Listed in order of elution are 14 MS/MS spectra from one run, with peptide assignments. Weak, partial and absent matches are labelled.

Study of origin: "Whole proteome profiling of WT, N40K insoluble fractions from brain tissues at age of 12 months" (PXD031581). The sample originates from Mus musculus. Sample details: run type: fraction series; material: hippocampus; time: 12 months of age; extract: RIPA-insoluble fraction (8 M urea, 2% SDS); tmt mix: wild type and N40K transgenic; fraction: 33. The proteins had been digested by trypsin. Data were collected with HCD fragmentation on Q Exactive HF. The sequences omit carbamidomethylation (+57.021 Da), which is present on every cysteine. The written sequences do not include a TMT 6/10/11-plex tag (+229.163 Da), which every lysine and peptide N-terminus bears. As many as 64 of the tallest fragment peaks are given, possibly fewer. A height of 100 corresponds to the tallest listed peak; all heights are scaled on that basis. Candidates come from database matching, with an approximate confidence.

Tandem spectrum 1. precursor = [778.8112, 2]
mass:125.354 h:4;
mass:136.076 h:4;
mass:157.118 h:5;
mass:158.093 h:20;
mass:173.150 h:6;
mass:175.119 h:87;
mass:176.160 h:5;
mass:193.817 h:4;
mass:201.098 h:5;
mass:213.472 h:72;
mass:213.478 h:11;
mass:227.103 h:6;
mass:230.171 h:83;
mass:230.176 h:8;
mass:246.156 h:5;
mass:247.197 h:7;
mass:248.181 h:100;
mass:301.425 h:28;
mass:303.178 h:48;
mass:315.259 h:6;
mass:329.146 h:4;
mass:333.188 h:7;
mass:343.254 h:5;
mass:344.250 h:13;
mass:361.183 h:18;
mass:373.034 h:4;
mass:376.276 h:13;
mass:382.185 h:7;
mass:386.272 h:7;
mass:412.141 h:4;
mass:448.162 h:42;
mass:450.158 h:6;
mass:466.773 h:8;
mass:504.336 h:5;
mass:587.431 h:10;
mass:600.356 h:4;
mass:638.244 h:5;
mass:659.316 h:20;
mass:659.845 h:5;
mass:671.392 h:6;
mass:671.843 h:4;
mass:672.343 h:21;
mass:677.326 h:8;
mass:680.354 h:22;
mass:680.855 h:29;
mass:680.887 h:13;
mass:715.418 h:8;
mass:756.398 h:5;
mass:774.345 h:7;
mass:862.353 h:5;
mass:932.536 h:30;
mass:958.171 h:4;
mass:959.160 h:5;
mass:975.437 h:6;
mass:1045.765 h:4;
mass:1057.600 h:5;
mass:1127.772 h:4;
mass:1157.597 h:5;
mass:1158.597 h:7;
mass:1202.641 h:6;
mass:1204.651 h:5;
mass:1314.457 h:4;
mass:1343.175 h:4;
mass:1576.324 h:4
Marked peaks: nothing assigned
Candidate: no reliable match

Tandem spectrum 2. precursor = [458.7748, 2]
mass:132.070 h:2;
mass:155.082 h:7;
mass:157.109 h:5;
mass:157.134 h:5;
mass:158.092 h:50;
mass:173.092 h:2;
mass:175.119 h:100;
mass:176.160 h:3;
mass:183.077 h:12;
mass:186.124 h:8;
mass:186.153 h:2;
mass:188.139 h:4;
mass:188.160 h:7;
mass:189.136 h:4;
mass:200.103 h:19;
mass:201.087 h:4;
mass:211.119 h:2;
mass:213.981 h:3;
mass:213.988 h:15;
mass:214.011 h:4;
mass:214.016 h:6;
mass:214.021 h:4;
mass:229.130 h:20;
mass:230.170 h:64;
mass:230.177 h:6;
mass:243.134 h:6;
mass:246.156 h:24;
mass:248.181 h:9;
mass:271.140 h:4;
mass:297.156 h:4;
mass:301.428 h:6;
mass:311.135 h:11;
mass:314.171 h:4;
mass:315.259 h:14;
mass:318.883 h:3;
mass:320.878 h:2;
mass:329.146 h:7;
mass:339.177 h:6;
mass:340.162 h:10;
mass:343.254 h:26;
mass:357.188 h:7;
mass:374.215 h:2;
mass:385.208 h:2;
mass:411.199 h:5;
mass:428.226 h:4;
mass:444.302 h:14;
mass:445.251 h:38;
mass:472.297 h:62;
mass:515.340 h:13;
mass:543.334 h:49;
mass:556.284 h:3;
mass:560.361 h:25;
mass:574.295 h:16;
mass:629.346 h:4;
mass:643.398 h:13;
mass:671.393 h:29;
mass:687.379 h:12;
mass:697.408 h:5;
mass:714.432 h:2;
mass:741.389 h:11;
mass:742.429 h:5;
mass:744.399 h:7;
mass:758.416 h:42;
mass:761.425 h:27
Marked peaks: nothing assigned
Candidate: none found

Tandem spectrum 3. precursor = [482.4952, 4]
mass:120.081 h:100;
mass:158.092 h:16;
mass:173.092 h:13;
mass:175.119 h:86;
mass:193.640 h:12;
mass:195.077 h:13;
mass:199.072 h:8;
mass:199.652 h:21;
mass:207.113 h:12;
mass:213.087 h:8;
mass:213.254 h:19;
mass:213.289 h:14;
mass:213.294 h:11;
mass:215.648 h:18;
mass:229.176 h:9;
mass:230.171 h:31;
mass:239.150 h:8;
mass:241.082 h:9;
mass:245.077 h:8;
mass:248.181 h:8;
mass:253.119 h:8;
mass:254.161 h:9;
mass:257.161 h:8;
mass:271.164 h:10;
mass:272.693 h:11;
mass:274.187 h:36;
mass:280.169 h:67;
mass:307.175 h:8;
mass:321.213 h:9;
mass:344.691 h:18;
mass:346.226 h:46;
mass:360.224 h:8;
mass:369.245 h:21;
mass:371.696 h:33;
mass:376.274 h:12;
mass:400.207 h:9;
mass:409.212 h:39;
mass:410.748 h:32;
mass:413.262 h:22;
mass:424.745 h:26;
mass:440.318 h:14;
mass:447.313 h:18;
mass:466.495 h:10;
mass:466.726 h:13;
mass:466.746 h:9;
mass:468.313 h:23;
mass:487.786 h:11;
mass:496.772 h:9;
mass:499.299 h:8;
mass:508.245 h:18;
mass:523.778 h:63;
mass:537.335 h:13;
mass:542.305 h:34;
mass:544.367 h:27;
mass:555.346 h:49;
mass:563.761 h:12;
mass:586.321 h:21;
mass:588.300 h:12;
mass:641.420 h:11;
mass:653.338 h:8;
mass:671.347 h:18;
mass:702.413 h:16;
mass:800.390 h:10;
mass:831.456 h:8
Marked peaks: 175.119 -> y1+ +R, 274.187 -> y2+ +V, 215.648 -> y3++ +R, 280.169 -> y4++ +E, 344.691 -> y5++ +E, 409.212 -> y6++ +E, 466.726 -> y7++ +D, 193.640 -> b1++ +R, 360.224 -> b4++ +VSF, 424.745 -> b5++ +E, 158.092 -> y1-NH3+, 257.161 -> y2-NH3+, 413.262 -> y3-NH3+, 542.305 -> y4-NH3+, 271.164 -> y4-H2O++, 671.347 -> y5-NH3+, 800.390 -> y6-NH3+, 400.207 -> y6-H2O++, 468.313 -> b2-NH3+, 555.346 -> b3-NH3+, 702.413 -> b4-NH3+, 831.456 -> b5-NH3+, 466.495 -> parent-CH4SO++++, 245.077 -> internal DE, 120.081 -> immonium F, 230.171 -> cleaved tag, 466.746 -> parent-CH4SO++++ M+1
Candidate: RVSFEM(+15.99)DEEERVR
Match confidence: 0.99
Modified residues: oxidation on M6
Elemental formula: C77[13C]4H132N23[15N]O28S
Calculated monoisotopic mass: 1925.9468 Da
Mass error: +2.5 ppm
Matched intensity: 55%
Bond coverage: 10 of 12
Protein's organism: Mus musculus
Residues whose order the peaks leave open: V2-F4

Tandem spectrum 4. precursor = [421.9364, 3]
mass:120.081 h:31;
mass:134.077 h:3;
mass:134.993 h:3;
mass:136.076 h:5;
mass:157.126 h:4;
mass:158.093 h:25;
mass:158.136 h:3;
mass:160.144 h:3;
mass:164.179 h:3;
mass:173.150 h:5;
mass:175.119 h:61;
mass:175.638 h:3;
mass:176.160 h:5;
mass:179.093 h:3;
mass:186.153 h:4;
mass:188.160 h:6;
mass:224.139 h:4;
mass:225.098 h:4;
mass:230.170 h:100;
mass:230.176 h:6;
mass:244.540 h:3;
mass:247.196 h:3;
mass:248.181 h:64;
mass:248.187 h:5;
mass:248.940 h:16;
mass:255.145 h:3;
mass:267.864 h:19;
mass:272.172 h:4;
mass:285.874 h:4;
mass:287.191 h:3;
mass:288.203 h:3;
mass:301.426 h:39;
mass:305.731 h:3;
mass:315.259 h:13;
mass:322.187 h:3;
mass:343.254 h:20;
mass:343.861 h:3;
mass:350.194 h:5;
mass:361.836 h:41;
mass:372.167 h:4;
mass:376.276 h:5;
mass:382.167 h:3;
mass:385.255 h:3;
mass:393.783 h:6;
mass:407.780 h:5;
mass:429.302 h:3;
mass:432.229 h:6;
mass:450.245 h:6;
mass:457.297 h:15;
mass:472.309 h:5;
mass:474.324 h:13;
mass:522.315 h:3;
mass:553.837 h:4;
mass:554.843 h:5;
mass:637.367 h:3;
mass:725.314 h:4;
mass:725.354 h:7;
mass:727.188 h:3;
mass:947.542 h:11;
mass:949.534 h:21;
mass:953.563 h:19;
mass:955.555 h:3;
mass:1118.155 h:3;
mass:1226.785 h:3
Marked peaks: nothing assigned
Candidate: unassigned

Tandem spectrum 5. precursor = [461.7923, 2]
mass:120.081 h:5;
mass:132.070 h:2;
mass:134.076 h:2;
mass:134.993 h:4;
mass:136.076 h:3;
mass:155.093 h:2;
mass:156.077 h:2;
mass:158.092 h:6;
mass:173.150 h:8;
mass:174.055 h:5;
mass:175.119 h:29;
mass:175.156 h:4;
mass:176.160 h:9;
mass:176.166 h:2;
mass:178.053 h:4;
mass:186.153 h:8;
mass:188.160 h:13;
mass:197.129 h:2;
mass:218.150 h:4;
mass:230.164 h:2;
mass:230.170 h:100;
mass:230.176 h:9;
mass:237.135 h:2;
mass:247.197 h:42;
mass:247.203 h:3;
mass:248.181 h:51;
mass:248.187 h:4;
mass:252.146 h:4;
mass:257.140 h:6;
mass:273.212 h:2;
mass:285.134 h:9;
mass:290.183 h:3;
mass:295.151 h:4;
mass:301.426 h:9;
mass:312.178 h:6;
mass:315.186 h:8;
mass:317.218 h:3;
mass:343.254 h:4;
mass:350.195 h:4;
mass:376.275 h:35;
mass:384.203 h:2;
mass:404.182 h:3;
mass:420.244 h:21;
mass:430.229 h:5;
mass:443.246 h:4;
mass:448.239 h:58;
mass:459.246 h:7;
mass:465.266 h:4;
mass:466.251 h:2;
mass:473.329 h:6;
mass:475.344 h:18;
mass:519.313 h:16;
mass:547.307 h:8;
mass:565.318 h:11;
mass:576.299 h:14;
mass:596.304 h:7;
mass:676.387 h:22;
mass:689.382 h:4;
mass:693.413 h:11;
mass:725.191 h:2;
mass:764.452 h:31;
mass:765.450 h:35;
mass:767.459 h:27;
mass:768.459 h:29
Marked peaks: nothing assigned
Candidate: unassigned

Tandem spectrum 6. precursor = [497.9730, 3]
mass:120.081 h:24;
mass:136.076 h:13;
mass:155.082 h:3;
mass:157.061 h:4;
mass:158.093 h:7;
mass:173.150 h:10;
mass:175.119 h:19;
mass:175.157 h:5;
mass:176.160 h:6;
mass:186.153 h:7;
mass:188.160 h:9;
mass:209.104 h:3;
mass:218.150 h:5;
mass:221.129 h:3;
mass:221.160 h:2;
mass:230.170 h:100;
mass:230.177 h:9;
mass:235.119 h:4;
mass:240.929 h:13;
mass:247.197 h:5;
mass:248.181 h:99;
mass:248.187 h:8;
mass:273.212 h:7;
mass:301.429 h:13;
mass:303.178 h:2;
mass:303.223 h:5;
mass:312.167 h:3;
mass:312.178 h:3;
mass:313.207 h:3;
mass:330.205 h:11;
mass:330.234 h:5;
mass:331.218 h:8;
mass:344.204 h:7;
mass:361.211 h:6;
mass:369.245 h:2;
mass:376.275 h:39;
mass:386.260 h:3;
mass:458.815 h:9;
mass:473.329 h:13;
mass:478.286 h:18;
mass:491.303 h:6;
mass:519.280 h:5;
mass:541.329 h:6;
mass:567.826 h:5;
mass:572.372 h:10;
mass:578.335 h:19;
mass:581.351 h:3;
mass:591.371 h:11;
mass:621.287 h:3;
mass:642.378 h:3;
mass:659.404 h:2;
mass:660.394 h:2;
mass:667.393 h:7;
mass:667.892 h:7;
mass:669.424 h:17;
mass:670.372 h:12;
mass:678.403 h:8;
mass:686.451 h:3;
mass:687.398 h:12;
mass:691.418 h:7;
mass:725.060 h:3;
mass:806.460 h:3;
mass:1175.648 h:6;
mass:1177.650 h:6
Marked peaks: 376.275 -> y1+ +K, 686.451 -> y4+ +PGR, 581.351 -> y8++, 331.218 -> b1+ +T, 478.286 -> b2+ +F, 591.371 -> b3+ +L, 678.403 -> b4+ +S, 806.460 -> b5+ +Q, 572.372 -> y3-NH3+, 669.424 -> y4-NH3+, 660.394 -> b4-H2O+, 303.223 -> a1+, 120.081 -> immonium F, 230.170 -> cleaved tag
Candidate: TFLSQPGRK
Match confidence: 0.90
Modified residues: only the fixed ones
Elemental formula: C62[13C]8H116N16[15N]2O17
Calculated monoisotopic mass: 1490.8975 Da
Mass error: -0.2 ppm
Matched intensity: 37%
Bond coverage: 6 of 8
Protein's organism: Mus musculus
Residues whose order the peaks leave open: P6-R8

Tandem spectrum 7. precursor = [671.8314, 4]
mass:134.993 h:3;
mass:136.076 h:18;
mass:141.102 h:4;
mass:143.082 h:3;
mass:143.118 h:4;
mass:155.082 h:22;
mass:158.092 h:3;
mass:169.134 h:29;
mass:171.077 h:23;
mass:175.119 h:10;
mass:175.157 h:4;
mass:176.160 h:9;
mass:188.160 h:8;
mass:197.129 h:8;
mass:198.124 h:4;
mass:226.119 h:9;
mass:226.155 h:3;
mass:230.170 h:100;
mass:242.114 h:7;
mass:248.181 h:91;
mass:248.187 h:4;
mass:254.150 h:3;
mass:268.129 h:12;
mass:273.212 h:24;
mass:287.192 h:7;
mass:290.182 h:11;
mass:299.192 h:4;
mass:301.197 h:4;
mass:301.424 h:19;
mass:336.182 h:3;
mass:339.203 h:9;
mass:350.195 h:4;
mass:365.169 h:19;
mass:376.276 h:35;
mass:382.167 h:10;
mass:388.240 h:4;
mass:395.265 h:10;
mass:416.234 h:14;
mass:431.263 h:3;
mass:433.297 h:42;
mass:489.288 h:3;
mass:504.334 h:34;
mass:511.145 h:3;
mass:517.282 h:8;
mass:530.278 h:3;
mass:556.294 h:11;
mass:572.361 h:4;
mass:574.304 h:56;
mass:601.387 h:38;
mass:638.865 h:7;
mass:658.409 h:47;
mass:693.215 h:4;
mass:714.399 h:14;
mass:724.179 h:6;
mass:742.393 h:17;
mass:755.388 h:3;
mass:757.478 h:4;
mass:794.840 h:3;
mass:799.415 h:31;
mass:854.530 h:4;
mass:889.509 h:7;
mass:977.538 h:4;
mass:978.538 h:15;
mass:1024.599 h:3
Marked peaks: nothing assigned
Candidate: no peptide assigned

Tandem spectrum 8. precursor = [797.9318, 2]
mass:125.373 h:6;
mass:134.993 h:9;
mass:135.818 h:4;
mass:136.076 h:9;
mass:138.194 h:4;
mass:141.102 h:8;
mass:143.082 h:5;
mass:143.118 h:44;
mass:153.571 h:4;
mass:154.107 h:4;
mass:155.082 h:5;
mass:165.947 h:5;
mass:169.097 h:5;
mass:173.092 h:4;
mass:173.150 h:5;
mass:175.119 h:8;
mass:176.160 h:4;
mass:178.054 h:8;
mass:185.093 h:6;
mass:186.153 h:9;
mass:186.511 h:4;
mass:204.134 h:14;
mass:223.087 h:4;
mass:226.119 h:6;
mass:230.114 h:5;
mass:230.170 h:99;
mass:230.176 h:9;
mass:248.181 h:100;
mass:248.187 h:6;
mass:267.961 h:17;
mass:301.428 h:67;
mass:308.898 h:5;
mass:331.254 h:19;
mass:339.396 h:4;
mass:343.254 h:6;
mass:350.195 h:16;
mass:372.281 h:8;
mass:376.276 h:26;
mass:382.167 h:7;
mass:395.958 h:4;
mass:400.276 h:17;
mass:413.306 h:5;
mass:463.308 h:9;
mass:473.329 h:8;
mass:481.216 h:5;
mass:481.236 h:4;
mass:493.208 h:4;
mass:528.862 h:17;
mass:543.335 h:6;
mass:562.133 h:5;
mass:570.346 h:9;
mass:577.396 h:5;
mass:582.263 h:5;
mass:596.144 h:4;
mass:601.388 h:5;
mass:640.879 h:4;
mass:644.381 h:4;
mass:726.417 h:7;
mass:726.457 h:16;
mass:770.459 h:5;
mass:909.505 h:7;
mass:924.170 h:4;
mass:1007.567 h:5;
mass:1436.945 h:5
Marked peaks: nothing assigned
Candidate: unknown

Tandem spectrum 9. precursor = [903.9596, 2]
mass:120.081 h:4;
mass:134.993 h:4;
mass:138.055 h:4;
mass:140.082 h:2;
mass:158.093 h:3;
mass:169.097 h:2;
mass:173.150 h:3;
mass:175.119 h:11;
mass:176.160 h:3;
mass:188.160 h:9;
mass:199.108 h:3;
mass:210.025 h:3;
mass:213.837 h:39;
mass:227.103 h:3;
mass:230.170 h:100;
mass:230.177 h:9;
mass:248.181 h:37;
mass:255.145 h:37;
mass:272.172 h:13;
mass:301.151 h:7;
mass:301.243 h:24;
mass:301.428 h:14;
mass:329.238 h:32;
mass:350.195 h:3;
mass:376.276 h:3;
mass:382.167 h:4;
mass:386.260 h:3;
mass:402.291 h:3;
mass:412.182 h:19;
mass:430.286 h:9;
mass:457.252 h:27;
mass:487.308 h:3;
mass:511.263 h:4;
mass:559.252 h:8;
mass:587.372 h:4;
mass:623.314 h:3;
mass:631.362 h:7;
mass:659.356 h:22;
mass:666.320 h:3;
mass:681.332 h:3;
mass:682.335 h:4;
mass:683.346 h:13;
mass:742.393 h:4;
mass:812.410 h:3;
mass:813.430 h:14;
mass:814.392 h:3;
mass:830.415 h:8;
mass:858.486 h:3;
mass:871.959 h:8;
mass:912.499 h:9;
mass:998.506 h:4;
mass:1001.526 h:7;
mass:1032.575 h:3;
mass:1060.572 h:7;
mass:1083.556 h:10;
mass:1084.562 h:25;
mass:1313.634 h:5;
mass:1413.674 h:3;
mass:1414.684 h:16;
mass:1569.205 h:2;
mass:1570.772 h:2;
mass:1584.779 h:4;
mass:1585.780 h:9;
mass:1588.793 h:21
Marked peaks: nothing assigned
Candidate: no reliable match

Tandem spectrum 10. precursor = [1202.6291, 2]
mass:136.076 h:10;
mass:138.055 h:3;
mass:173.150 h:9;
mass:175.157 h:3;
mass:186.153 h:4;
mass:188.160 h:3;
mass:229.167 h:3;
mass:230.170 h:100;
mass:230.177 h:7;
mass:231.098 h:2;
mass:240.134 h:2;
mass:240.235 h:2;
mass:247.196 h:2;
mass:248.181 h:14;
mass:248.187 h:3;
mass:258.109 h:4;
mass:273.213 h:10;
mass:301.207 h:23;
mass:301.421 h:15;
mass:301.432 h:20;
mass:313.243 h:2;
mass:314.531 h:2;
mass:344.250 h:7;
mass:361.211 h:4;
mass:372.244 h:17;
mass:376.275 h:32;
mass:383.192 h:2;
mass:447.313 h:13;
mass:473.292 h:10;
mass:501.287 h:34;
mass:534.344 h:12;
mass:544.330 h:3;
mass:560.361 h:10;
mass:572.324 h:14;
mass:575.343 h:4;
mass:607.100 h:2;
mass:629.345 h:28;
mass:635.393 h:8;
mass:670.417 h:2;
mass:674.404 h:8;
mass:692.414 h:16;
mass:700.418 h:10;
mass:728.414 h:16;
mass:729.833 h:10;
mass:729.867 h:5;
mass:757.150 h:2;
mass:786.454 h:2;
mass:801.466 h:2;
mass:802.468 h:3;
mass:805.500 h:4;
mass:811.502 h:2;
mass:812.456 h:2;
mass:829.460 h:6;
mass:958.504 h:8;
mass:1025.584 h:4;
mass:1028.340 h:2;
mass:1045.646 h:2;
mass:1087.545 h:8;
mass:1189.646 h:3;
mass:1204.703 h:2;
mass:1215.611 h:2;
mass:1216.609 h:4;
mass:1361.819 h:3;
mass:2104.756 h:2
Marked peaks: nothing assigned
Candidate: unknown
Part of the spectrum fits: AAEAGVTEEQYGYLGTSAK, charge 2, m/z 1202.13; its peaks: 372.244 -> b2+, 376.275 -> y1+, 447.313 -> y2+, 501.287 -> b3+, 534.344 -> y3+, 572.324 -> b4+, 629.345 -> b5+, 635.393 -> y4+, 692.414 -> y5+, 728.414 -> b6+, 805.500 -> y6+, 829.460 -> b7+, 958.504 -> b8+, 1025.584 -> y8+, 1087.545 -> b9+, 1215.611 -> b10+

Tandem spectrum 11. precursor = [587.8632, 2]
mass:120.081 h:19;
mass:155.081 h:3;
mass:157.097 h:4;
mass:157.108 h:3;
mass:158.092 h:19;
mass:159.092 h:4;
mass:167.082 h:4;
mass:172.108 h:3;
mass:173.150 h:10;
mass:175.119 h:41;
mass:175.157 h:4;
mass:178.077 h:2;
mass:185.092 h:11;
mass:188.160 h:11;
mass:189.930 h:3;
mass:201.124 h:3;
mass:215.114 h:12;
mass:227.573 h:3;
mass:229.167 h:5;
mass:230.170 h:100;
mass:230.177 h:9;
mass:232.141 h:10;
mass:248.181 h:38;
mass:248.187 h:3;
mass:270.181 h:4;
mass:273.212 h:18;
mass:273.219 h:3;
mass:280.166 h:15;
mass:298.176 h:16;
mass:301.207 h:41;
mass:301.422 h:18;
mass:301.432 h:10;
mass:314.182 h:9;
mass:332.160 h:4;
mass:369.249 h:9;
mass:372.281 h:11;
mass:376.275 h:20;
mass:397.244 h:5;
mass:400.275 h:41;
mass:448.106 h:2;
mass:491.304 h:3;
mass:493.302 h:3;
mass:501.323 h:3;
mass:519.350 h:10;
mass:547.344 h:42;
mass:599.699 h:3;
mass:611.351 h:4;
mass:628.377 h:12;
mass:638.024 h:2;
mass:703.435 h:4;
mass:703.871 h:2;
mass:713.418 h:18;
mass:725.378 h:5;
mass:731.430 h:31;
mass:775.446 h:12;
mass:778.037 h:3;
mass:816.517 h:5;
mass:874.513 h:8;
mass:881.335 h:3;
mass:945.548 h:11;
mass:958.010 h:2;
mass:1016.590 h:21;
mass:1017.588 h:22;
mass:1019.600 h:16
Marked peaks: nothing assigned
Candidate: no confident match

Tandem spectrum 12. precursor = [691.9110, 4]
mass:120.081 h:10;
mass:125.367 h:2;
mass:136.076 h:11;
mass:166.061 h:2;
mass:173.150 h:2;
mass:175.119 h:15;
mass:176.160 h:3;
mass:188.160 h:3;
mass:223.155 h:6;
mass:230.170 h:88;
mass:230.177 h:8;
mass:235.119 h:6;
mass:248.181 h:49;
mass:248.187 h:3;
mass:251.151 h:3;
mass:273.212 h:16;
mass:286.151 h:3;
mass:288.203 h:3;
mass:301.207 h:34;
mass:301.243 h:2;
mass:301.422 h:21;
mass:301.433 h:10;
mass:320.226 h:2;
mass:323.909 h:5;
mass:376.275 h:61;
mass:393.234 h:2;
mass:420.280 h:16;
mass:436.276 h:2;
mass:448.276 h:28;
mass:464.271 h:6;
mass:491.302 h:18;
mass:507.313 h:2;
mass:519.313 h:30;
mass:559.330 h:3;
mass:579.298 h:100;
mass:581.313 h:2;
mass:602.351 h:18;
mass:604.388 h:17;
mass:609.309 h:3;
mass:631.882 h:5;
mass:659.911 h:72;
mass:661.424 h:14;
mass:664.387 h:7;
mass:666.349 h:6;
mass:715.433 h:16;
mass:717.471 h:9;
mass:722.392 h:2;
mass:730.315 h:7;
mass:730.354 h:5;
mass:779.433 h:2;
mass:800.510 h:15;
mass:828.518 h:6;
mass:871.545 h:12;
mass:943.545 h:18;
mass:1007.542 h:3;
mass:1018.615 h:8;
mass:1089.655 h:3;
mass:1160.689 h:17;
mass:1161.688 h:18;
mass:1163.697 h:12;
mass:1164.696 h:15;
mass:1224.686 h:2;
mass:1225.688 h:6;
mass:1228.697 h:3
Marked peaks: nothing assigned
Candidate: no reliable match
Part of the spectrum fits: AFAM(+15.99)IIDK, charge 2, m/z 691.91; its peaks: 376.275 -> y1+, 448.276 -> b2+, 491.302 -> y2+, 519.313 -> b3+, 604.388 -> y3+, 666.349 -> b4+, 717.471 -> y4+, 779.433 -> b5+, 1007.542 -> b7+

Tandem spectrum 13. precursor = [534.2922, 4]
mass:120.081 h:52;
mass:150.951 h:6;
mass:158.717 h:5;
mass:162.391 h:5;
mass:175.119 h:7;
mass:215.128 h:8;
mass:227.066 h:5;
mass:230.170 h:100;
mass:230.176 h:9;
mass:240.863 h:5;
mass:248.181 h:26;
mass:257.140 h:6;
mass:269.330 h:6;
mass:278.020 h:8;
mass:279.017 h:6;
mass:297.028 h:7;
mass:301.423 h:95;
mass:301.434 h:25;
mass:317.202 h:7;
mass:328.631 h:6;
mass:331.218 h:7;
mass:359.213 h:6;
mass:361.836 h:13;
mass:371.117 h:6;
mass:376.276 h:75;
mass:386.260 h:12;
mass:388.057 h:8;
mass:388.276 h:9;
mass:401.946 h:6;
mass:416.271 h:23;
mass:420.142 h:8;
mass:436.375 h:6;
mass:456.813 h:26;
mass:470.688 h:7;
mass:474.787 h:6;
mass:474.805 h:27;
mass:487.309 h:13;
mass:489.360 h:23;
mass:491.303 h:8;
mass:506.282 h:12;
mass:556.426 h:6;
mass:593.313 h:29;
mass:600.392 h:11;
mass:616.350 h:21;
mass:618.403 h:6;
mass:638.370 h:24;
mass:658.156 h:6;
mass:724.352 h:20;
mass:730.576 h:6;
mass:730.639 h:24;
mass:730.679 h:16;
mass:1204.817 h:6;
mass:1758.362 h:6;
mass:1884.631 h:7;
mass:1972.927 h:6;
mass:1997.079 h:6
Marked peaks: 376.276 -> y1+ +K, 491.303 -> y2+ +D, 638.370 -> y3+ +F, 359.213 -> b1+ +E, 506.282 -> b2+ +F, 593.313 -> b3+ +S, 724.352 -> b4+ +M, 331.218 -> a1+, 120.081 -> immonium F, 230.170 -> cleaved tag
Candidate: EFSMMFKHFDK
Match confidence: 0.95
Modified residues: only the fixed ones
Elemental formula: C91[13C]12H155N18[15N]3O23S2
Calculated monoisotopic mass: 2133.1360 Da
Mass error: +1.7 ppm
Matched intensity: 37%
Bond coverage: 7 of 10
Protein's organism: Mus musculus
Residues whose order the peaks leave open: M5-H8

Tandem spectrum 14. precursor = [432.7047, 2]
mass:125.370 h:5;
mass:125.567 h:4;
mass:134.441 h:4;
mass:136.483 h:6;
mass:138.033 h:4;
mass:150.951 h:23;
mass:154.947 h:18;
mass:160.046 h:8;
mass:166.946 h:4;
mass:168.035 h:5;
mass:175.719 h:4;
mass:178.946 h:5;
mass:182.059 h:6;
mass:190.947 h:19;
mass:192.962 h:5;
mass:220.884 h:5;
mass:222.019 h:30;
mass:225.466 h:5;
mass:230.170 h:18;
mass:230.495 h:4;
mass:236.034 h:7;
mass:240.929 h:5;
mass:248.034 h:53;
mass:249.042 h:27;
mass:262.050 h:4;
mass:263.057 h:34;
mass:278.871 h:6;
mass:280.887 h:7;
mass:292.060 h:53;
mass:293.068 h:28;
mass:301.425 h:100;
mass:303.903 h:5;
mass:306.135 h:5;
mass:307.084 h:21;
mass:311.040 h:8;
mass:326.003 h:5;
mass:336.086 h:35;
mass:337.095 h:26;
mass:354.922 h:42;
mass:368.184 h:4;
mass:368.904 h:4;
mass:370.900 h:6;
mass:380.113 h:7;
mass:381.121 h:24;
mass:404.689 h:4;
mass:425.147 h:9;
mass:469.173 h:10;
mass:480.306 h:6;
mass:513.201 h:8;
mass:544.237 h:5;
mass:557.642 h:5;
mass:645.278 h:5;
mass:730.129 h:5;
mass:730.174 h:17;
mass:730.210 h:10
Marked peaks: nothing assigned
Candidate: not identified